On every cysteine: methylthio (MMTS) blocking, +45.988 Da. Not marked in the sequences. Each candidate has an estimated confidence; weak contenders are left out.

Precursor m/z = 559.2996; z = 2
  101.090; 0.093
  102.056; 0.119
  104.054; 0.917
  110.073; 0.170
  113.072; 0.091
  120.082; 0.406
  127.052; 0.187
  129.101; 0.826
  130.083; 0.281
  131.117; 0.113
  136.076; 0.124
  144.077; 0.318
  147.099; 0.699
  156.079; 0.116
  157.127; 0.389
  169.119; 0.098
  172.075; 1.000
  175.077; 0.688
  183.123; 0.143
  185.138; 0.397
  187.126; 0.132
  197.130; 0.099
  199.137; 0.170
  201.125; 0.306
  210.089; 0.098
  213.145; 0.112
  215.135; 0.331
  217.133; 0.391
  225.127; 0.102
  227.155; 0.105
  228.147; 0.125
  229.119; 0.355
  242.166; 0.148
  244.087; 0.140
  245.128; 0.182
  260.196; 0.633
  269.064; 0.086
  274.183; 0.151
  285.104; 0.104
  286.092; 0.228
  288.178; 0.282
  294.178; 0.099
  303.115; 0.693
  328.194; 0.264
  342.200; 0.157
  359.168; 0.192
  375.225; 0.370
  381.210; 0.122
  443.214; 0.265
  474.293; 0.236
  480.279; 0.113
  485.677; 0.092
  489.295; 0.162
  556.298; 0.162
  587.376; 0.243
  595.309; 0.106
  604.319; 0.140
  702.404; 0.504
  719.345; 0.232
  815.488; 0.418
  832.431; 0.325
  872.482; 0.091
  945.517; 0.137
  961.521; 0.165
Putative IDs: {"NGMIDIVDLK": "near certain"}
Intensity explained: 39% | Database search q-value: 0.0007 | Protein match: Gamma interferon inducible lysosomal thiol reductase family protein (LOC102604365, M1BU84) | Protein's organism: Solanum tuberosum | Order not shown by the fragments: N1-G2, L9-K10
Annotation:
  101.090; 0.093 ?
  102.056; 0.119 ?
  104.054; 0.917 imm. M
  110.073; 0.170 ?
  113.072; 0.091 ?
  120.082; 0.406 ?
  127.052; 0.187 ?
  129.101; 0.826 y(1)-H2O+
  130.083; 0.281 ?
  131.117; 0.113 ?
  136.076; 0.124 ?
  144.077; 0.318 a(2)+
  147.099; 0.699 ?
  156.079; 0.116 ?
  157.127; 0.389 ?
  169.119; 0.098 ?
  172.075; 1.000 b(2)+
  175.077; 0.688 ?
  183.123; 0.143 ?
  185.138; 0.397 ?
  187.126; 0.132 ?
  197.130; 0.099 ?
  199.137; 0.170 ?
  201.125; 0.306 ?
  210.089; 0.098 ?
  213.145; 0.112 ?
  215.135; 0.331 ?
  217.133; 0.391 ?
  225.127; 0.102 ?
  227.155; 0.105 ?
  228.147; 0.125 ?
  229.119; 0.355 ?
  242.166; 0.148 ?
  244.087; 0.140 ?
  245.128; 0.182 ?
  260.196; 0.633 y(2)+
  269.064; 0.086 ?
  274.183; 0.151 ?
  285.104; 0.104 b(3)-H2O+
  286.092; 0.228 ?
  288.178; 0.282 ?
  294.178; 0.099 ?
  303.115; 0.693 b(3)+
  328.194; 0.264 ?
  342.200; 0.157 ?
  359.168; 0.192 ?
  375.225; 0.370 y(3)+
  381.210; 0.122 ?
  443.214; 0.265 int(DIVD)
  474.293; 0.236 y(4)+
  480.279; 0.113 ?
  485.677; 0.092 ?
  489.295; 0.162 ?
  556.298; 0.162 ?
  587.376; 0.243 y(5)+
  595.309; 0.106 ?
  604.319; 0.140 ?
  702.404; 0.504 y(6)+
  719.345; 0.232 ?
  815.488; 0.418 y(7)+
  832.431; 0.325 ?
  872.482; 0.091 ?
  945.517; 0.137 ?
  961.521; 0.165 ?

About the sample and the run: Sample from Solanum tuberosum. Sample conditions: material: tuber tissue. The digestion used trypsin. Analysis was carried out on Q Exactive.